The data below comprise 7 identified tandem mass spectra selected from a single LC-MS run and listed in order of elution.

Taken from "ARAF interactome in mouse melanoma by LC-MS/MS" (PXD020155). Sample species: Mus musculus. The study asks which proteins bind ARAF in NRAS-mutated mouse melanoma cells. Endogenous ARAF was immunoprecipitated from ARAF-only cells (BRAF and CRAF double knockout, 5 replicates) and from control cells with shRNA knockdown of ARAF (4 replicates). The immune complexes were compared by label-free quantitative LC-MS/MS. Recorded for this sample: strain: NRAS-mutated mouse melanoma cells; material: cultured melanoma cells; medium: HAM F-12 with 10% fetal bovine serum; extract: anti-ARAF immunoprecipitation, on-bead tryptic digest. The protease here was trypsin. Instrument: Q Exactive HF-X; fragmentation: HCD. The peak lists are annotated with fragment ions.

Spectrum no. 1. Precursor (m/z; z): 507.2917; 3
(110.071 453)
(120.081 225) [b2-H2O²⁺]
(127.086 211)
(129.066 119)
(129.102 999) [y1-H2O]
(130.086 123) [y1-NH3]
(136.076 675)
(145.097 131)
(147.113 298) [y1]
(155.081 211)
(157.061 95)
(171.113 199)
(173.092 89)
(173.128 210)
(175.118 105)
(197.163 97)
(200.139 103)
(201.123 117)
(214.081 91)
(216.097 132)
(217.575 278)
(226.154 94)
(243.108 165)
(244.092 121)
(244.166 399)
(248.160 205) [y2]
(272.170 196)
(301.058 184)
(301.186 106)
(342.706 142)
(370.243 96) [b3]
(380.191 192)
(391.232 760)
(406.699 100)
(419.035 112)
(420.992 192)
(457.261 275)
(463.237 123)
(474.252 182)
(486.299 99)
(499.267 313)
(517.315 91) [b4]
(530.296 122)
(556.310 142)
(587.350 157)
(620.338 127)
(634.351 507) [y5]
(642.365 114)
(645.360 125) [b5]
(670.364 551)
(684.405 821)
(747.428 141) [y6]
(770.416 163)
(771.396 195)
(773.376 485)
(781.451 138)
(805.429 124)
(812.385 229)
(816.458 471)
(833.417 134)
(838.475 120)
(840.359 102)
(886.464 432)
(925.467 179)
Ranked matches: {"KQIFQQLTERTK": 0.90}
Calculated monoisotopic mass: 1518.8518 Da; Precursor error: +0.9 ppm; Observed mass: 1518.853 Da
Likely also present: SSGPPTTIPR, charge 2, m/z 506.78; its peaks: 175.118 -> y1, 272.170 -> y2, 486.299 -> y4, 587.350 -> y5, 684.405 -> y6, 781.451 -> y7, 838.475 -> y8

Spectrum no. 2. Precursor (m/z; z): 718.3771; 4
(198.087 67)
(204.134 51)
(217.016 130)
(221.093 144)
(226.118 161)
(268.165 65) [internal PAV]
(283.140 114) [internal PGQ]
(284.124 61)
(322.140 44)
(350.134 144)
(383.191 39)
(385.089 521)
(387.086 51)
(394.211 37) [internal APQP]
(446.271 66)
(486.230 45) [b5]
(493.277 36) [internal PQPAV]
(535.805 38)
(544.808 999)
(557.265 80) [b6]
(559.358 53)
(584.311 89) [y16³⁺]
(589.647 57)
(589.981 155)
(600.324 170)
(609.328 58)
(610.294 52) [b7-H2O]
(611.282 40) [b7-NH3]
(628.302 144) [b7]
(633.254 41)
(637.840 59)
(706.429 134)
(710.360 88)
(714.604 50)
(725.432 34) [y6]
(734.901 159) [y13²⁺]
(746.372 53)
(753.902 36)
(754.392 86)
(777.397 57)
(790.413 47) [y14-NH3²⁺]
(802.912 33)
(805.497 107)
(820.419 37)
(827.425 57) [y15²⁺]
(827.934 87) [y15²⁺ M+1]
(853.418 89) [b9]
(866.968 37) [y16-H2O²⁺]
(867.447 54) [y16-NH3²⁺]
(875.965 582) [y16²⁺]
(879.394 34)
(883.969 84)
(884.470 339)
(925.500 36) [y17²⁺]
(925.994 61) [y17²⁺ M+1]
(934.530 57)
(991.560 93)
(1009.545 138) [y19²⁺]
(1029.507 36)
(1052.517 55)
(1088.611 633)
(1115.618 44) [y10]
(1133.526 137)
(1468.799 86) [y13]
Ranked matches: {"ASQQAAAPQPAVPGQPQQGSFVAHKEIK": 0.90}
Calculated monoisotopic mass: 2869.4835 Da; Precursor error: -1.5 ppm; Observed mass: 2869.479 Da
Likely also present: YGEPGEVFINKGK, charge 2, m/z 719.37; its peaks: 204.134 -> y2, 221.093 -> b2, 350.134 -> b3, 446.271 -> y4, 559.358 -> y5, 633.254 -> b6, 706.429 -> y6, 805.497 -> y7, 879.394 -> b8, 934.530 -> y8, 991.560 -> y9, 1088.611 -> y10

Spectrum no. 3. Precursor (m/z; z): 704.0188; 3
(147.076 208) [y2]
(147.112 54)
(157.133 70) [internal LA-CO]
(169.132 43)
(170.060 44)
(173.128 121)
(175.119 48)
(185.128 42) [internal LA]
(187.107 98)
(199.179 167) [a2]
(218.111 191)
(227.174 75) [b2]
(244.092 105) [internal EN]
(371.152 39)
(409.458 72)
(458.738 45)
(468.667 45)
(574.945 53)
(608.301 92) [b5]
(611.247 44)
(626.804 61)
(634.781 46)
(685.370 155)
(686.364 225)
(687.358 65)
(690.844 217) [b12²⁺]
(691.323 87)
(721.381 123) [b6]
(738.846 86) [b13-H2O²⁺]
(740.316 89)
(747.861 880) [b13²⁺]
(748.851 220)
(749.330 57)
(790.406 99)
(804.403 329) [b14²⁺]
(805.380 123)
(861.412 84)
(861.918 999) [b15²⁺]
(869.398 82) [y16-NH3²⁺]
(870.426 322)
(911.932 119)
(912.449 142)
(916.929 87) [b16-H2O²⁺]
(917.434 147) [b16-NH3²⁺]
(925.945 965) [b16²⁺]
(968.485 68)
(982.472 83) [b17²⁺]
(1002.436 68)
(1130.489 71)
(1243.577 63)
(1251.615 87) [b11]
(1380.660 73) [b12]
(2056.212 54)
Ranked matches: {"IIEDHLASRSEENIDQLAG": 0.99}
Calculated monoisotopic mass: 2109.0338 Da; Precursor error: +0.4 ppm; Observed mass: 2109.035 Da

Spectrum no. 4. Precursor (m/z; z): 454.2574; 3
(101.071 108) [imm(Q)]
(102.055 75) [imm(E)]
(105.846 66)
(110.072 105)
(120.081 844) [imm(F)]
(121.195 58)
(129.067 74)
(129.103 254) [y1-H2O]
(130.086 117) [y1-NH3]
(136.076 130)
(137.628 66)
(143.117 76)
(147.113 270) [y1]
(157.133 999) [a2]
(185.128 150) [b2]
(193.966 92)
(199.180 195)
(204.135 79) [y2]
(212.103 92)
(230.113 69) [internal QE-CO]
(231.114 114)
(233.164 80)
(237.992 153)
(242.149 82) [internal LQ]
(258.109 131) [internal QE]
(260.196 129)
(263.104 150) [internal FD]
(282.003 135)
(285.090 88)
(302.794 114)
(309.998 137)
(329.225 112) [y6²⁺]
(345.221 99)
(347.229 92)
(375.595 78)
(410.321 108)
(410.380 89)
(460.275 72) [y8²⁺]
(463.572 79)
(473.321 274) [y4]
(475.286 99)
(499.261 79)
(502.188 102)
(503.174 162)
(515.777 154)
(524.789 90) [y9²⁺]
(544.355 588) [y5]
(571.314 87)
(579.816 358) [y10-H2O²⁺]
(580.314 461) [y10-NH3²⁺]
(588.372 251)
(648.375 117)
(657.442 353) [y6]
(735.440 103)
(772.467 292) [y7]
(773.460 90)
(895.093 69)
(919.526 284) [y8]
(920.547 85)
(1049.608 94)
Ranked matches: {"ALQEFDLALRGK": 0.99}
Calculated monoisotopic mass: 1359.7510 Da; Precursor error: -0.5 ppm; Observed mass: 1359.750 Da

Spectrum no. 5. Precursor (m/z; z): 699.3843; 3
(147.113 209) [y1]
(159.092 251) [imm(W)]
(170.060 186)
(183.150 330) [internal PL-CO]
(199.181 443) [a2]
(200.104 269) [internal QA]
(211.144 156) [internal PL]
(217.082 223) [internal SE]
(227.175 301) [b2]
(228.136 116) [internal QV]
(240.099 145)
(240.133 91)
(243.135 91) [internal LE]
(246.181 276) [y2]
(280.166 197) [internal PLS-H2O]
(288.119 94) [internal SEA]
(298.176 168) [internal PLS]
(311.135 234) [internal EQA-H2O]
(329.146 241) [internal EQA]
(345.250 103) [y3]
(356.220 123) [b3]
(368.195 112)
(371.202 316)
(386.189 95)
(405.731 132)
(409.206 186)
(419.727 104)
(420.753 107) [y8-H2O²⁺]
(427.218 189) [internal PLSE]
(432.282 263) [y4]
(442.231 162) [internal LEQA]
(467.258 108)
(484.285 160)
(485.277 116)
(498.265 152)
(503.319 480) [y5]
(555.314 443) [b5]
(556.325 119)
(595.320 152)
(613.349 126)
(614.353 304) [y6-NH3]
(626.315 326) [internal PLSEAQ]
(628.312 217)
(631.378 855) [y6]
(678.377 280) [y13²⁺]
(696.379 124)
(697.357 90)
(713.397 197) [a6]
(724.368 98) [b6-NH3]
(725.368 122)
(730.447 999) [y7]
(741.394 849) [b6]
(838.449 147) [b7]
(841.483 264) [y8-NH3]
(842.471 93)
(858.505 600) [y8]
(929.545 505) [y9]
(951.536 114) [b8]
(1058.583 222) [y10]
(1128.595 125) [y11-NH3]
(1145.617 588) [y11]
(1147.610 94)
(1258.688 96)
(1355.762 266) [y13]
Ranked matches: {"LLEQAWPLSEAQVQASVVK": 0.99}
Calculated monoisotopic mass: 2095.1314 Da; Precursor error: -0.1 ppm; Observed mass: 2095.131 Da

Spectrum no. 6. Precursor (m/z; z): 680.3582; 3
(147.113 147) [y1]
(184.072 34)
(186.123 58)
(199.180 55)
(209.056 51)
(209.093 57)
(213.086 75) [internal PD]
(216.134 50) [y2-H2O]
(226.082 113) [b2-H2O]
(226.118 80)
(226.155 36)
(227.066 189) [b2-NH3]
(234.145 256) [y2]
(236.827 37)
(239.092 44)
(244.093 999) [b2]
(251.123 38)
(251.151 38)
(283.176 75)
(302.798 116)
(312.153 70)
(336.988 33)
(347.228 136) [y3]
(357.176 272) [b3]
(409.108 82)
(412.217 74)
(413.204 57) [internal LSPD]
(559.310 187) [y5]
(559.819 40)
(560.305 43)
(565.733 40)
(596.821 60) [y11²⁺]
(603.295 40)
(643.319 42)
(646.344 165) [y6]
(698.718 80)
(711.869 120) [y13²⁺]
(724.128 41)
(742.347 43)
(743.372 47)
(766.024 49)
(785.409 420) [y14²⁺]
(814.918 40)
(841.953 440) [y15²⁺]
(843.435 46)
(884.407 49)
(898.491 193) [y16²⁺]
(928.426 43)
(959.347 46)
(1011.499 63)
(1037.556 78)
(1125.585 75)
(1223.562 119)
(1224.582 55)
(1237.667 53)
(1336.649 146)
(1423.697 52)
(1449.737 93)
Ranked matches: {"DQIIFMVGRGYLSPDLSK": 0.99}
Calculated monoisotopic mass: 2038.0557 Da; Precursor error: -1.5 ppm; Observed mass: 2038.053 Da

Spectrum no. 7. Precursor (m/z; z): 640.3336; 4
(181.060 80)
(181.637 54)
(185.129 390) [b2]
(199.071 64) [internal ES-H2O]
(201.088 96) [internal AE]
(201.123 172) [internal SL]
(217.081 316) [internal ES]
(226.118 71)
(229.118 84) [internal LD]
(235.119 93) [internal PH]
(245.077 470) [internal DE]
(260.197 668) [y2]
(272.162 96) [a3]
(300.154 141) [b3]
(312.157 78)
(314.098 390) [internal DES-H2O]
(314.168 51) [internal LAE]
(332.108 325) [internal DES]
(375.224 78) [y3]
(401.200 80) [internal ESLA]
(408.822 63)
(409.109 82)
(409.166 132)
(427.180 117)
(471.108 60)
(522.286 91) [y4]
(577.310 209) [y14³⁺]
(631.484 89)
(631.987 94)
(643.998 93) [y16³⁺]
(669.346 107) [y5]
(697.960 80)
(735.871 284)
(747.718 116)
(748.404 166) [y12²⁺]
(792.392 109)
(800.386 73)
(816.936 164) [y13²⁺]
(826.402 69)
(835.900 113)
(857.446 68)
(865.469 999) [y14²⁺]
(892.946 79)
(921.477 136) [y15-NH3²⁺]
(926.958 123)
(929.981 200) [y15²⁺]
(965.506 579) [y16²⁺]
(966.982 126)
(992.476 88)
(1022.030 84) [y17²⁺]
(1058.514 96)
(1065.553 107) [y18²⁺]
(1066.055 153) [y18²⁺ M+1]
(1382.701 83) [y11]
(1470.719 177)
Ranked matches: {"ALDESLAEPHLEDRTLVFFDLK": 0.99}
Calculated monoisotopic mass: 2557.3064 Da; Precursor error: -0.4 ppm; Observed mass: 2557.305 Da